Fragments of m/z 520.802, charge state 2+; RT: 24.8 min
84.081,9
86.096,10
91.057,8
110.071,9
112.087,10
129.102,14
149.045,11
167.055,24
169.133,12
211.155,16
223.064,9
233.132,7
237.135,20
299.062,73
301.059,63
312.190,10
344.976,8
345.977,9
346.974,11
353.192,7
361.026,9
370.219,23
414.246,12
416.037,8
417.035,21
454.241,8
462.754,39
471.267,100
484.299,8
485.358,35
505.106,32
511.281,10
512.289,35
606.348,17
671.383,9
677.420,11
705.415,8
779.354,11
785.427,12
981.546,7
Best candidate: unassigned
Precursor neutral mass: 1039.589 Da

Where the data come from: Organism(s): Homo sapiens. The sample: run type: fraction series; strain: SK-N-MC expressing HLA-A*02:01; material: cells; health: Ewing sarcoma; treatment: interferon gamma; dose: 100 IU/mL; time: 24 h; extract: HLA class I peptides (bb7.2 immunoprecipitation); fraction: 10. Was there a digestion step? No, the peptides were measured without protease treatment. Peptides were fragmented with HCD and the spectra were recorded on Orbitrap Fusion.